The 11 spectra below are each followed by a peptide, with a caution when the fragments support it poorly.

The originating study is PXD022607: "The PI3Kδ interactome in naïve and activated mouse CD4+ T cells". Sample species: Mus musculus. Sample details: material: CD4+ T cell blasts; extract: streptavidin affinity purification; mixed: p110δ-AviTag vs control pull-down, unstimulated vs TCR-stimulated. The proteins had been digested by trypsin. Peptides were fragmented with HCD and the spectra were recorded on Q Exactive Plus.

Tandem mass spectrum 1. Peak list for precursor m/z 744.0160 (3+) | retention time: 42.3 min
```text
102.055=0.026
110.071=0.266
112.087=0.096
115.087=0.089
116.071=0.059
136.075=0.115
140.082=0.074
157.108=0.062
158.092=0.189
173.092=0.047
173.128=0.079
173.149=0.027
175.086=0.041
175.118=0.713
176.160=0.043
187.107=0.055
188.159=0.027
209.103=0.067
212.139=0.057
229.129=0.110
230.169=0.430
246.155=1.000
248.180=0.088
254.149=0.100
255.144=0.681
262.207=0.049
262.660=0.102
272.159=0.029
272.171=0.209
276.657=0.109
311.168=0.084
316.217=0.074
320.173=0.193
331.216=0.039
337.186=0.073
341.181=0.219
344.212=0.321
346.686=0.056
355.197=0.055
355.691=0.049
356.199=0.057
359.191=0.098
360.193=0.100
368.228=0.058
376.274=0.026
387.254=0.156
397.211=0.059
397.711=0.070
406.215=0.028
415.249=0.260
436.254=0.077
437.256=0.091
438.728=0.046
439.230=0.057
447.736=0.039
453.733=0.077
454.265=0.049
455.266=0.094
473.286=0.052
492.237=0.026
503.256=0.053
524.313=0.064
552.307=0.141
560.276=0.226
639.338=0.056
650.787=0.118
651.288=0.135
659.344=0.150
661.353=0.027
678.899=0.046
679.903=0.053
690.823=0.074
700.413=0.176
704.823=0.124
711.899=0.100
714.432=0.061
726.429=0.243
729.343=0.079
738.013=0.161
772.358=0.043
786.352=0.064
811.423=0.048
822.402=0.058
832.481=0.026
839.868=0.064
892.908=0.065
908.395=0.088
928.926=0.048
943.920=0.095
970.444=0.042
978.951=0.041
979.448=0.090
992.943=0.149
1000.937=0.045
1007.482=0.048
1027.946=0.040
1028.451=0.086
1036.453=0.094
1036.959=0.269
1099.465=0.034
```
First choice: no peptide assigned

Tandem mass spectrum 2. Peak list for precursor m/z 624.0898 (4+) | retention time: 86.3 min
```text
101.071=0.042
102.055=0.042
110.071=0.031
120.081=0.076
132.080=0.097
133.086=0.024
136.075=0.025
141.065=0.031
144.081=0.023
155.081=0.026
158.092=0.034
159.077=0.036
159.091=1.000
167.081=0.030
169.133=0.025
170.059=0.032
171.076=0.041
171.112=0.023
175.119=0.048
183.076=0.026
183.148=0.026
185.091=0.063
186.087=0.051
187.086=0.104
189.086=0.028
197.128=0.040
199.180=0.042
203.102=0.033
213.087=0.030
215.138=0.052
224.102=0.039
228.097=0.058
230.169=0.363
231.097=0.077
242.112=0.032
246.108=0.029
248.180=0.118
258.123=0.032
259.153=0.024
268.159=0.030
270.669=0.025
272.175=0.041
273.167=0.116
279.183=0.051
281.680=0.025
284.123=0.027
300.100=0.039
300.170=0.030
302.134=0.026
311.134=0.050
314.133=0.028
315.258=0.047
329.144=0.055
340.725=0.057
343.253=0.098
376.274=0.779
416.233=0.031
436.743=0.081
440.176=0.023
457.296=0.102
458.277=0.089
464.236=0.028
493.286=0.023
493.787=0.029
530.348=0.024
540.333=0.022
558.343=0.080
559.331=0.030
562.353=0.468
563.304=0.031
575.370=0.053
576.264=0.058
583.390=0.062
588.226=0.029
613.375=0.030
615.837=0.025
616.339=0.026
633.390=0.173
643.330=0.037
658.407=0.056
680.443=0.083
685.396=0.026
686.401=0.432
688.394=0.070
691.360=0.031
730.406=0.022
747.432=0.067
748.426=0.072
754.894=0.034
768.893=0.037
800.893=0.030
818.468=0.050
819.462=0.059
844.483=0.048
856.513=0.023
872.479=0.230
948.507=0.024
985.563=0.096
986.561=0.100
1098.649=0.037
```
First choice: (+229.16)-INTQWLLTSGTTEANAWK(+229.16) as its M+1 isotope
Confidence in the match: likely, 70%
Not ruled out: (+229.16)-INTQWLLTSGTTEAN(+0.98)AWK(+229.16), long shot, 10%; another sequence or form, long shot, 20%
The 1 Da shift has two readings: isotope or deamidation.
Ion assignments under the best match: 101.071 = imm. Q; 102.055 = imm. E; 141.065 = int. GT-H2O; 158.092 = int. AN-CO; 159.077 = int. GT; 159.091 = imm. W; 171.076 = int. TS-H2O; 185.091 = int. TT-H2O; 186.087 = int. AN; 189.086 = int. TS; 197.128 = int. LT-H2O; 203.102 = int. TT; 213.087 = int. TE-H2O; 215.138 = int. LT; 228.097 = int. TSG-H2O; 230.169 = cleaved tag; 231.097 = int. TE; 246.108 = int. TSG; 258.123 = int. AW; 272.175 = int. WL-CO; 273.167 = y2-NH3(2+); 281.680 = y2(2+); 284.123 = int. TEA-H2O; 300.170 = int. WL; 302.134 = int. TEA; 315.258 = a1; 343.253 = b1; 376.274 = y1; 457.296 = b2; 530.348 = a3; 540.333 = b3-H2O; 558.343 = b3; 562.353 = y2; 633.390 = y3; 658.407 = a4; 686.401 = b4; 730.406 = y4-NH3; 747.432 = y4; 818.468 = y5; 844.483 = a5; 872.479 = b5; 985.563 = b6; 986.561 = b6 M+1; 1098.649 = b7

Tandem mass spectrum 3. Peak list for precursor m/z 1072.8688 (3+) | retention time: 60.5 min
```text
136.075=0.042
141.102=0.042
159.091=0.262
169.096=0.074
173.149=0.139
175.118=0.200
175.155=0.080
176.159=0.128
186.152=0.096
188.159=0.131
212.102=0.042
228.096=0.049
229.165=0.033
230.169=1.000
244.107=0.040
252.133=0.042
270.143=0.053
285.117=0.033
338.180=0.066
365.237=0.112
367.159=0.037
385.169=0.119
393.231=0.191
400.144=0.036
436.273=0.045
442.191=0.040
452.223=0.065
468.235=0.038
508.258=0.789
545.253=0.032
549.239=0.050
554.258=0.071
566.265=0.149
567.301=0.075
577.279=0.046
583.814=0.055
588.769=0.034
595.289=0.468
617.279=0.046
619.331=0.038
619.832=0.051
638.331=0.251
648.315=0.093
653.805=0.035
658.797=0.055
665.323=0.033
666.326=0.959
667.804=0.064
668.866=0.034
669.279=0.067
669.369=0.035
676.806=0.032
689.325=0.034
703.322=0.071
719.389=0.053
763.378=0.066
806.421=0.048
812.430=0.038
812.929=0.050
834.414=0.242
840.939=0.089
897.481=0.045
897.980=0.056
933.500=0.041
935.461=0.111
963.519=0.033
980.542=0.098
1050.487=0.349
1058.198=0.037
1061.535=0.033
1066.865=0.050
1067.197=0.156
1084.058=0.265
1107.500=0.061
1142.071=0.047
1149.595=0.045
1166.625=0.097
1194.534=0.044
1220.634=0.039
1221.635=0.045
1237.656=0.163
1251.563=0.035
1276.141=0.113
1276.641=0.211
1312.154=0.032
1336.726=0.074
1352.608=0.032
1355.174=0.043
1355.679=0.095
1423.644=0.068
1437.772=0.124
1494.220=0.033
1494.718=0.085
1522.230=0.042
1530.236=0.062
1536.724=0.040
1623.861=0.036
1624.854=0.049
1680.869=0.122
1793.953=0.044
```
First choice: unassigned

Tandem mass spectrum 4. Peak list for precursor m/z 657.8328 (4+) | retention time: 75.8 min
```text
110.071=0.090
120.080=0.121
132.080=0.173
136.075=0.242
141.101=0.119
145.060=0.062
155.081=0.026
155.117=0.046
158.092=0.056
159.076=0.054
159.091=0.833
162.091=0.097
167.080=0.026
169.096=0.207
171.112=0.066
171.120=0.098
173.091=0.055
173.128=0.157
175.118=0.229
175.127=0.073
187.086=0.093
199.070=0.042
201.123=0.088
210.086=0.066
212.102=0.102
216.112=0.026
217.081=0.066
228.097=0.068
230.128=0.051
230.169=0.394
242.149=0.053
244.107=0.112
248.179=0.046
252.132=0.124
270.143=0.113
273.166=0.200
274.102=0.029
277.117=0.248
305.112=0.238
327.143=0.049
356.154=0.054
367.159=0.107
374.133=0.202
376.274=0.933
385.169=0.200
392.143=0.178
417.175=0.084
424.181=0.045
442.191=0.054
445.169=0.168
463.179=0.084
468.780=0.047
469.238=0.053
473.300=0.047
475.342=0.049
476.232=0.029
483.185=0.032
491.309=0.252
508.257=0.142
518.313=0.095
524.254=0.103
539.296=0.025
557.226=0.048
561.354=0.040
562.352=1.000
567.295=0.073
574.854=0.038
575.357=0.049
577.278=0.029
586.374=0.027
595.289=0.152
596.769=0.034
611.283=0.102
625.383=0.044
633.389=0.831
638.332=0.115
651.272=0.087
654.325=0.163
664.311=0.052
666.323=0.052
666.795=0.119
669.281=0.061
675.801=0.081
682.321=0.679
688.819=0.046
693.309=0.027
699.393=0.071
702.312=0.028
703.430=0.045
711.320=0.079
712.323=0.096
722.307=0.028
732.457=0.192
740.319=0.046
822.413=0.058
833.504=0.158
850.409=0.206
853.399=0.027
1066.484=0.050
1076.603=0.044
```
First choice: unidentified

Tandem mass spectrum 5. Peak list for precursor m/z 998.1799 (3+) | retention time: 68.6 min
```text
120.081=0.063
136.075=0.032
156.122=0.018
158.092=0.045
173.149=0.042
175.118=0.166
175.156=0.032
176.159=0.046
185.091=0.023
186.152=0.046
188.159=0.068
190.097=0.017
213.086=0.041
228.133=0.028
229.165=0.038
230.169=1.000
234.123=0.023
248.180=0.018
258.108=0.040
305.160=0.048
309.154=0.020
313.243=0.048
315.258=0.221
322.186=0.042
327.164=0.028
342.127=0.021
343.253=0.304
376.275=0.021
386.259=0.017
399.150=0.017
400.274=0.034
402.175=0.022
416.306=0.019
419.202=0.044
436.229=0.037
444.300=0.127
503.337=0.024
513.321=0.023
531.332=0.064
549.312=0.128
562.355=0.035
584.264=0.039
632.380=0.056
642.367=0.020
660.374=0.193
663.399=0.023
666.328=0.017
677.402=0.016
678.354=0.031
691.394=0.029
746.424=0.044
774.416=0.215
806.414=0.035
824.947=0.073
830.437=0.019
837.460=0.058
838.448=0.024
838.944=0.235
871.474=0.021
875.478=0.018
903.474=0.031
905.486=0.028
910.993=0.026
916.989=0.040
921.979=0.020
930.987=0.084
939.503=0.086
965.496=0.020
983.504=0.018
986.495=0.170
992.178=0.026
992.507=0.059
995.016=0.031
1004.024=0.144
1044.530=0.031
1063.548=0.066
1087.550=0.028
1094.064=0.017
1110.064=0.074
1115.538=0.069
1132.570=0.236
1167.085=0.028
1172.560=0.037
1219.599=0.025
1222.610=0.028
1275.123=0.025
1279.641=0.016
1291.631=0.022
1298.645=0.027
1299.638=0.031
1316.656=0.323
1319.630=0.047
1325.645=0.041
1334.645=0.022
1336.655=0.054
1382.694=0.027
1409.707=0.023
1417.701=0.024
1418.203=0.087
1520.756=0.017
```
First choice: (+229.16)-ITSENPDEGFK(+229.16)PSS(-18.01)GTVQELNFR
Confidence in the match: very likely, 85%
Not ruled out: another sequence or form, long shot, 15%
Chemical formula: C126[13C]8H208N32[15N]2O43
Bonds covered: 21 of 22
Ion assignments: 120.081 = imm. F; 158.092 = y1-NH3; 175.118 = y1; 185.091 = int. PS; 213.086 = int. PD; 228.133 = int. VQ; 230.169 = cleaved tag; 258.108 = int. QE; 305.160 = y2-NH3; 315.258 = a1; 322.186 = y2; 327.164 = int. S(-18.01)GTV; 342.127 = int. PDE; 343.253 = b1; 399.150 = int. PDEG; 416.306 = a2; 419.202 = y3-NH3; 436.229 = y3; 444.300 = b2; 503.337 = a3; 513.321 = b3-H2O; 531.332 = b3; 549.312 = y4; 562.355 = int. GFK(+229.16); 632.380 = a4; 642.367 = b4-H2O; 660.374 = b4; 678.354 = y5; 691.394 = int. EGFK(+229.16); 746.424 = a5; 774.416 = b5; 806.414 = y6; 830.437 = b11-NH3(2+); 837.460 = y13(2+); 838.944 = b11(2+); 871.474 = b6; 903.474 = int. PDEGFK(+229.16); 905.486 = y7; 910.993 = y14(2+); 921.979 = b13-H2O(2+); 930.987 = b13(2+); 939.503 = y15(2+); 965.496 = b14(2+); 986.495 = b7; 992.178 = precursor-H2O(3+); 992.507 = precursor-NH3(3+); 995.016 = y16-H2O(2+); 1004.024 = y16(2+); 1044.530 = b16(2+); 1063.548 = y9; 1087.550 = a8; 1094.064 = b17(2+); 1110.064 = y18(2+); 1115.538 = b8; 1132.570 = y10; 1167.085 = y19(2+); 1172.560 = b9; 1219.599 = y11; 1222.610 = b19(2+); 1275.123 = y21(2+); 1291.631 = a10; 1298.645 = y12-H2O; 1299.638 = y12-NH3; 1316.656 = y12; 1319.630 = b10; 1325.645 = y22(2+); 1409.707 = b22(2+)

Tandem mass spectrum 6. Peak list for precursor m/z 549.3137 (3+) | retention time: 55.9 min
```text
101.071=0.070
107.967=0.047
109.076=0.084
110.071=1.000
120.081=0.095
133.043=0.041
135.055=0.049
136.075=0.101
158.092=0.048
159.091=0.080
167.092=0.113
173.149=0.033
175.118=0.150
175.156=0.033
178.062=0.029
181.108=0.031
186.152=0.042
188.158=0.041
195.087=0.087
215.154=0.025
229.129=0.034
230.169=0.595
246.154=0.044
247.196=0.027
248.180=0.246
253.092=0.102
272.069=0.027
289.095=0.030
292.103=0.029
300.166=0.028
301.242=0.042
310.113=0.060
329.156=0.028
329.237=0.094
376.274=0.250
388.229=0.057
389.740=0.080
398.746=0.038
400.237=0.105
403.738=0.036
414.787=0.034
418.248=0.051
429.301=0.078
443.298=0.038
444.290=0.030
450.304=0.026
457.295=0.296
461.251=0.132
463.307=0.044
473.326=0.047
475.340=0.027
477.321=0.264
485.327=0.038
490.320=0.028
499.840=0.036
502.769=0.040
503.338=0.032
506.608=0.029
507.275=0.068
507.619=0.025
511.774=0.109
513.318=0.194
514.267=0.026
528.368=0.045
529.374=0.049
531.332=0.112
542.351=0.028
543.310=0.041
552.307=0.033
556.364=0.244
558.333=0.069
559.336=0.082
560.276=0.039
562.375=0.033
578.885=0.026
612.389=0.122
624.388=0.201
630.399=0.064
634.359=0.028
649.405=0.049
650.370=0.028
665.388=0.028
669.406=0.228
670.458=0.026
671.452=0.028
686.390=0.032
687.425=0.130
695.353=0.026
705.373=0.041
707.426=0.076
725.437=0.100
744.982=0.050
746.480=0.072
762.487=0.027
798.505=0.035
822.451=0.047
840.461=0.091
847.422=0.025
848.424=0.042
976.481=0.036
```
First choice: unassigned

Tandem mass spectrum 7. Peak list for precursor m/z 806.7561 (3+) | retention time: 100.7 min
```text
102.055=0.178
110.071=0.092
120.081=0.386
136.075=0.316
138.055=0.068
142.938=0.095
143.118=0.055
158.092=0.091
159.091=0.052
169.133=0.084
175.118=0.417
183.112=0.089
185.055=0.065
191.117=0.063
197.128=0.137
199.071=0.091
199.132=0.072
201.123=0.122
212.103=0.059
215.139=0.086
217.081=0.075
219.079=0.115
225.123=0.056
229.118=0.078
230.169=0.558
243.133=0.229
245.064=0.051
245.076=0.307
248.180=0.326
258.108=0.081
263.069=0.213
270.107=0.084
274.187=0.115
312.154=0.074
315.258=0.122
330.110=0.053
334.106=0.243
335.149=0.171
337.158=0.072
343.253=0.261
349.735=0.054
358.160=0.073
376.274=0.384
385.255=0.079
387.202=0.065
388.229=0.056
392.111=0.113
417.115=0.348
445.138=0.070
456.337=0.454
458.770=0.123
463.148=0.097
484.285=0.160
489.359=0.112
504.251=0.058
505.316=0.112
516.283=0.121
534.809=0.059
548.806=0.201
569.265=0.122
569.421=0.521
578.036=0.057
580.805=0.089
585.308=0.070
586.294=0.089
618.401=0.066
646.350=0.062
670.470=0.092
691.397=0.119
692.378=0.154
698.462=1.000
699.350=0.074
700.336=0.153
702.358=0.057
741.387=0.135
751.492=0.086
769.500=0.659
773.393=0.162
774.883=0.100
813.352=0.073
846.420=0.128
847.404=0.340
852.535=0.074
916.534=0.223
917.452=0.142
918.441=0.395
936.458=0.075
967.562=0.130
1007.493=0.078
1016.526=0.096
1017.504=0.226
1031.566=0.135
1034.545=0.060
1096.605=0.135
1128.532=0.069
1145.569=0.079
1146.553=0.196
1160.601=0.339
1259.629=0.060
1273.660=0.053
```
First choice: (+229.16)-LLLEAM(+15.99)DELEVAFNNT(-18.01)NVR
Confidence in the match: likely, 80%
Not ruled out: another sequence or form, long shot, 20%
Ion assignments: 102.055 = imm. E; 120.081 = imm. F; 158.092 = y1-NH3; 175.118 = y1; 230.169 = cleaved tag; 274.187 = y2; 315.258 = a1; 334.106 = int. AM(+15.99)D; 343.253 = b1; 358.160 = int. DEL; 388.229 = y3; 392.111 = int. M(+15.99)DE; 456.337 = b2; 463.148 = int. EAM(+15.99)D; 569.421 = b3; 585.308 = y5; 670.470 = a4; 698.462 = b4; 699.350 = y6; 751.492 = b5-H2O; 769.500 = b5; 846.420 = y7; 852.535 = b6-CH4SO; 916.534 = b6; 917.452 = y8; 967.562 = b7-CH4SO; 1016.526 = y9; 1031.566 = b7; 1096.605 = b8-CH4SO; 1128.532 = y10-NH3; 1145.569 = y10; 1160.601 = b8

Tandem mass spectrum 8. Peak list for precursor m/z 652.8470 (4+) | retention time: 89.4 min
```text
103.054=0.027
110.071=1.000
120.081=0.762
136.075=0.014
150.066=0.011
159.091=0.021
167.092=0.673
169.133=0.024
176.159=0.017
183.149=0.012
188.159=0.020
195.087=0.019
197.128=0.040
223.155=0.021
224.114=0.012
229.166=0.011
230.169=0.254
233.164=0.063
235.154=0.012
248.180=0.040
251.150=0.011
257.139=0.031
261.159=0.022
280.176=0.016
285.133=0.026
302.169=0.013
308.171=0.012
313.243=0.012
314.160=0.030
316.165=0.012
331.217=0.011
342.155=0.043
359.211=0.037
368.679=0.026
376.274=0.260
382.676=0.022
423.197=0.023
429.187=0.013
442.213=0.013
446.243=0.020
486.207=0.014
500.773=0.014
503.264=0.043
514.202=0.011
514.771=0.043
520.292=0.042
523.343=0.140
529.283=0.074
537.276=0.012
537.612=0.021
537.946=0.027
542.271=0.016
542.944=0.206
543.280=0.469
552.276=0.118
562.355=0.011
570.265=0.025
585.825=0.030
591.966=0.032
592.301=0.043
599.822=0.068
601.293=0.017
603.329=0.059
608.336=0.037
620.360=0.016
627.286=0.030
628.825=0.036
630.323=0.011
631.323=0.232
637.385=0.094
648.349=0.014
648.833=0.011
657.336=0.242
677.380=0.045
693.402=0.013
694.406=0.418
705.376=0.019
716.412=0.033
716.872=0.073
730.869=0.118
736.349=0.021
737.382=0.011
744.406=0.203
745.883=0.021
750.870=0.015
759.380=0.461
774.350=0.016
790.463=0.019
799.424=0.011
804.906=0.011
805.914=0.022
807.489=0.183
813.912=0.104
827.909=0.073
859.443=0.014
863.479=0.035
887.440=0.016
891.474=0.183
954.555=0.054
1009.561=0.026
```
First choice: (+229.16)-ESGQLFH(+57.02)IDFGHFLGNFK(+229.16)
Confidence in the match: likely, 70%
Not ruled out: another sequence or form, long shot, 30%
Ion assignments: 110.071 = imm. H; 120.081 = imm. F; 167.092 = int. GH-CO; 195.087 = int. GH; 230.169 = cleaved tag; 233.164 = int. LF-CO; 257.139 = int. HF-CO; 261.159 = int. LF; 280.176 = int. H(+57.02)I-CO; 285.133 = int. HF; 308.171 = int. H(+57.02)I; 314.160 = int. FH(+57.02)-CO; 331.217 = a1; 342.155 = int. FH(+57.02); 359.211 = b1; 376.274 = y1; 423.197 = int. H(+57.02)ID; 446.243 = b2; 503.264 = b3; 523.343 = y2; 543.280 = b7(2+); 552.276 = b12(3+); 570.265 = int. FH(+57.02)ID; 599.822 = b8(2+); 601.293 = b13(3+); 603.329 = a4; 620.360 = y3-NH3; 631.323 = b4; 637.385 = y3; 657.336 = b9(2+); 677.380 = y4-NH3; 694.406 = y4; 716.412 = a5; 730.869 = b10(2+); 744.406 = b5; 750.870 = b11-NH3(2+); 759.380 = b11(2+); 790.463 = y5-NH3; 807.489 = y5; 827.909 = b12(2+); 859.443 = y12(2+); 863.479 = a6; 891.474 = b6; 954.555 = y6

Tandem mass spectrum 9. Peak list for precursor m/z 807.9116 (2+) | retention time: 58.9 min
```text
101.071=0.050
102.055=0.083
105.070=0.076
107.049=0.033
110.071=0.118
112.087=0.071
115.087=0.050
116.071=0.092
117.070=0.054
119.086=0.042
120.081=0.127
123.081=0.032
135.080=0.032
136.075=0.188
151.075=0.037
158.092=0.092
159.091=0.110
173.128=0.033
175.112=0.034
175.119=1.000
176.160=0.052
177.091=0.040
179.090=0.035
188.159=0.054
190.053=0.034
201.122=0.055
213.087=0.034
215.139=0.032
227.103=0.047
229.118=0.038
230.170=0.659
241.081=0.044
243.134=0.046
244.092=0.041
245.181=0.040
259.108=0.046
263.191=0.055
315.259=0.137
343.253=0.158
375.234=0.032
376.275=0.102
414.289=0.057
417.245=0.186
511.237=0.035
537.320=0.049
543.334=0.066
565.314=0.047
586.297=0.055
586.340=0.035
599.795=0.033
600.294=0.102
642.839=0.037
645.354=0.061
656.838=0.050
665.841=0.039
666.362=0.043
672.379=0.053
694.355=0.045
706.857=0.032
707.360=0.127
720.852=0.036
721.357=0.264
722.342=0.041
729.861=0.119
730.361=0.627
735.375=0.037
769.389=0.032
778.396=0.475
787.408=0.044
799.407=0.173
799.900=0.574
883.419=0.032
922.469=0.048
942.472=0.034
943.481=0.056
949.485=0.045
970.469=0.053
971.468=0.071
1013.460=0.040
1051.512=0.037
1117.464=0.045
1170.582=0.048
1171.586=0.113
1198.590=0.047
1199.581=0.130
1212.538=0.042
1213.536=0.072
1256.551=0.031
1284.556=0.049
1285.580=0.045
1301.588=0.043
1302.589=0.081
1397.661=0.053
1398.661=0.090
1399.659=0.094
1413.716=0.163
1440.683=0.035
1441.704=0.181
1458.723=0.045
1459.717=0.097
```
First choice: (+229.16)-IAEEFEVELER with a sodium ion in place of a proton (+21.982 Da) (unlocalised)
Confidence in the match: very likely, 90%
Ion assignments: 102.055 = imm. E; 112.087 = imm. R-NH3; 120.081 = imm. F; 158.092 = y1-NH3; 175.119 = y1; 230.170 = cleaved tag; 315.259 = a1; 343.253 = b1; 414.289 = b2; 417.245 = y3; 543.334 = b3; 645.354 = y5; 666.362 = a4; 694.355 = b4; 799.407 = precursor-NH3(2+); 942.472 = a6; 970.469 = b6; 1051.512 = b7-H2O; 1170.582 = a8; 1198.590 = b8

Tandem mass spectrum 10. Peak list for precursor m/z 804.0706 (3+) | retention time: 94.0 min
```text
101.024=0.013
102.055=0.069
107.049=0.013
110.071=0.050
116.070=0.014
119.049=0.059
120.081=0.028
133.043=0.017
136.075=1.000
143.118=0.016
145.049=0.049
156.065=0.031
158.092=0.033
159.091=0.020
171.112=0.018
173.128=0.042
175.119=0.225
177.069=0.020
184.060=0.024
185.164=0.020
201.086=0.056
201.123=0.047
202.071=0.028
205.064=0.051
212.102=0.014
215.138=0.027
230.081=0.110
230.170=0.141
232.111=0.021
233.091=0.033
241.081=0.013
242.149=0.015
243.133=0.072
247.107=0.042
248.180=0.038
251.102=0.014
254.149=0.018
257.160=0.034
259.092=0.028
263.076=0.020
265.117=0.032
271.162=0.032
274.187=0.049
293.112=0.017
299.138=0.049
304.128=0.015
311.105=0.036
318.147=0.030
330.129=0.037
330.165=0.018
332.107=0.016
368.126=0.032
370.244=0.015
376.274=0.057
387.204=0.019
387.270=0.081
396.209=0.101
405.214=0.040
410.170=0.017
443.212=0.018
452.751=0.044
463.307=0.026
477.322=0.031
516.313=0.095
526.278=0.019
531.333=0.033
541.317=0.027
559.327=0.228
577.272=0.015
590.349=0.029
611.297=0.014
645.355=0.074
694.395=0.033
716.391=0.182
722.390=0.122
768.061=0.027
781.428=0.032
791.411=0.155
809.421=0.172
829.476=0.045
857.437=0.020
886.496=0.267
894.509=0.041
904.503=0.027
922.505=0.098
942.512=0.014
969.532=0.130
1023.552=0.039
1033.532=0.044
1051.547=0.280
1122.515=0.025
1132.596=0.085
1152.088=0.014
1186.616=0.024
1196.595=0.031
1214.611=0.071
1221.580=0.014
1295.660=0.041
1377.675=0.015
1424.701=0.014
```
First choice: (+229.16)-TK(+100.02)YSLEYYM(+15.99)GLAEELVR
Confidence in the match: very likely, 90%
Chemical formula: C106[13C]4H169N22[15N]O35S
Bonds covered: 15 of 16
Ion assignments: 102.055 = imm. E; 136.075 = imm. Y; 143.118 = int. GL-CO; 158.092 = y1-NH3; 171.112 = int. GL; 173.128 = int. SL-CO; 175.119 = y1; 177.069 = int. M(+15.99)G-CO; 201.086 = int. AE; 201.123 = int. SL; 205.064 = int. M(+15.99)G; 215.138 = int. LE-CO; 230.170 = cleaved tag; 233.091 = int. YS-H2O; 241.081 = int. EE-H2O; 242.149 = int. GLA; 243.133 = int. LE; 251.102 = int. YS; 257.160 = y2-NH3; 259.092 = int. EE; 265.117 = int. EY-CO; 271.162 = b2-H2O(2+); 274.187 = y2; 293.112 = int. EY; 311.105 = int. YM(+15.99); 318.147 = int. M(+15.99)GL; 330.129 = int. AEE; 330.165 = int. SLE; 368.126 = int. YM(+15.99)G; 370.244 = y3-NH3; 387.270 = y3; 396.209 = b4-H2O(2+); 405.214 = b4(2+); 443.212 = int. LAEE; 452.751 = b5-H2O(2+); 516.313 = y4; 526.278 = b6(2+); 531.333 = a2; 541.317 = b2-H2O; 559.327 = b2; 645.355 = y5; 694.395 = a3; 716.391 = y6; 722.390 = b3; 781.428 = a4; 791.411 = b4-H2O; 809.421 = b4; 829.476 = y7; 886.496 = y8; 894.509 = a5; 904.503 = b5-H2O; 922.505 = b5; 969.532 = y9-CH4SO; 1023.552 = a6; 1033.532 = y9; 1051.547 = b6; 1132.596 = y10-CH4SO; 1186.616 = a7; 1196.595 = y10; 1214.611 = b7; 1295.660 = y11-CH4SO; 1377.675 = b8; 1424.701 = y12-CH4SO

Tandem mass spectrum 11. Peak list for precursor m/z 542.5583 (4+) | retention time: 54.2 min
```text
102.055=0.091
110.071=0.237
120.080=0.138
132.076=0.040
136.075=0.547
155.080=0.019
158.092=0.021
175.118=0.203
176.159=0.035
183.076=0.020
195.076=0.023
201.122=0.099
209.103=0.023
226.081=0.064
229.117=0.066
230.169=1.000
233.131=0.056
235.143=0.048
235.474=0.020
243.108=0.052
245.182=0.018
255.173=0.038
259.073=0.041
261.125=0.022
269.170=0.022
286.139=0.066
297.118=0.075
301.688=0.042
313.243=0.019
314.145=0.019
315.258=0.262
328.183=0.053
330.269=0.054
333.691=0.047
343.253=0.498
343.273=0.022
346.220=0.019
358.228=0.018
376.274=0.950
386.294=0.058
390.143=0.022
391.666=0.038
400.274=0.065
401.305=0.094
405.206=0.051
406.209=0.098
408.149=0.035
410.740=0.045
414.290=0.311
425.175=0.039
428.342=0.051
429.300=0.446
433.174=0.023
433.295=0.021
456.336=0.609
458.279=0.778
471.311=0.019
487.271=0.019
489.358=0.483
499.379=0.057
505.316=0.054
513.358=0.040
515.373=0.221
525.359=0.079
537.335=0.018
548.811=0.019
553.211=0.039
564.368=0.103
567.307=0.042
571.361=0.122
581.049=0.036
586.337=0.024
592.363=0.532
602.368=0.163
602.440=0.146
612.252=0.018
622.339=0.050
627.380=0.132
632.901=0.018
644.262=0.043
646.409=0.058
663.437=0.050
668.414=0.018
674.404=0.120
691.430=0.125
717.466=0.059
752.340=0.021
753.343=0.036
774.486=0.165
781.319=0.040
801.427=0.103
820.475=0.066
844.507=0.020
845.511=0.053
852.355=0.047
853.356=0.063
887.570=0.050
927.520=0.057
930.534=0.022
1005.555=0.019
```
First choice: K(+229.16)AYVEANQM(+15.99)LGDLIK(+229.16)
Confidence in the match: very likely, 95%
Chemical formula: C91[13C]8H165N21[15N]2O28S
Bonds covered: 12 of 14
Ion assignments: 102.055 = imm. E; 136.075 = imm. Y; 230.169 = cleaved tag; 245.182 = y2(2+); 286.139 = int. LGD; 314.145 = int. ANQ; 330.269 = a1; 346.220 = b4(2+); 376.274 = y1; 390.143 = int. NQM(+15.99); 401.305 = a2; 410.740 = b5(2+); 429.300 = b2; 433.174 = int. M(+15.99)LGD; 489.358 = y2; 564.368 = a3; 567.307 = b8(2+); 592.363 = b3; 602.440 = y3; 663.437 = a4; 674.404 = b4-NH3; 691.430 = b4; 717.466 = y4; 774.486 = y5; 820.475 = b5; 887.570 = y6; 1005.555 = b7